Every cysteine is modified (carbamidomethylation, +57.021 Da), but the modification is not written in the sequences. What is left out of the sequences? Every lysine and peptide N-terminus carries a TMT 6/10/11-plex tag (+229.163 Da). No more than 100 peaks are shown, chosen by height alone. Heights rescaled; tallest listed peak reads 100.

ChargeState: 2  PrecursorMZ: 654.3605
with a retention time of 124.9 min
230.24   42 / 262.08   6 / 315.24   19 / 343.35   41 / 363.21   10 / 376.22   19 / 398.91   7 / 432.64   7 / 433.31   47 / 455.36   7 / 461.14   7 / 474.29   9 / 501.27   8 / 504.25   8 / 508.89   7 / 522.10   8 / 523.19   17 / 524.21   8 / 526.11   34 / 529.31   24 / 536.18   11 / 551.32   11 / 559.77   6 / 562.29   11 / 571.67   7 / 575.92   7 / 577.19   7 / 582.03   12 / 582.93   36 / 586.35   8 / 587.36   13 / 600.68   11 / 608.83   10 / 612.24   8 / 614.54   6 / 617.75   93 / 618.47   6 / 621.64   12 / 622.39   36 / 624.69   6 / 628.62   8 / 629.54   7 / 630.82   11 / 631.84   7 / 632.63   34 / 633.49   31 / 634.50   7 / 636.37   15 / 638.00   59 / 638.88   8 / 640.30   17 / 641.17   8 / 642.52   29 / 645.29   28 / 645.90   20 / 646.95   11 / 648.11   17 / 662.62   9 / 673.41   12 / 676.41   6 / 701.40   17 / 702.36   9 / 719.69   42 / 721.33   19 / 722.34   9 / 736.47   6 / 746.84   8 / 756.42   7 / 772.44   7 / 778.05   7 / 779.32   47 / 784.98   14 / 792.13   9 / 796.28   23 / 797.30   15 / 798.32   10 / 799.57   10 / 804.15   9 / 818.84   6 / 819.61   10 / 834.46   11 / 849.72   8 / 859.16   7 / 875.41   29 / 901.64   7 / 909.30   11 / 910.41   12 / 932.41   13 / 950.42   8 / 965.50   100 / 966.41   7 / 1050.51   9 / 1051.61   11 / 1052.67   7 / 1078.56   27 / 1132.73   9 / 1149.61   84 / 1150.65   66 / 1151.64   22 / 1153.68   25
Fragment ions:
mz,ion
315.24,a1
343.35,b1
376.22,y1
433.31,y2
501.27,a2
529.31,b2
562.29,y3
586.35,b3
645.29,p-H2O(2+)
722.34,y4
779.32,y5
875.41,b5
932.41,b6
965.50,y6
966.41,y6 13C
Match: LWGCEGK
Confidence: 0.95
Modifications: only the fixed ones | Elemental formula: C53[13C]8H96N12[15N]2O15S | Theoretical neutral mass: 1306.7109 Da | Mass error: -3.4 ppm | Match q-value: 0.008 | Protein: Alanine--glyoxylate aminotransferase (Agxt, P09139) | Protein positions: 272-278 | Organism: Rattus norvegicus | Residues the ladder does not order: none

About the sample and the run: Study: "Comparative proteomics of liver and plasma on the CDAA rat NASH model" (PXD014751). The material is from Rattus norvegicus. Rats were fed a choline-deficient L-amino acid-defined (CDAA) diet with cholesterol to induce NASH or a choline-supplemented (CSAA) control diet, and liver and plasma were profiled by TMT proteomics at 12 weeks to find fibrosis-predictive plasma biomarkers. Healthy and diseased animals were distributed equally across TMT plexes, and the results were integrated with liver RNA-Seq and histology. Conditions of this sample: strain: Han Wistar (RjHan:WI); time: 12 weeks on diet; diet: CDAA and CSAA animals mixed in one TMT plex. The proteins underwent trypsin digestion. Mass spectrometer Orbitrap Fusion Lumos, fragmentation CID. Low-resolution MS/MS; allow 0.5 m/z on fragment masses.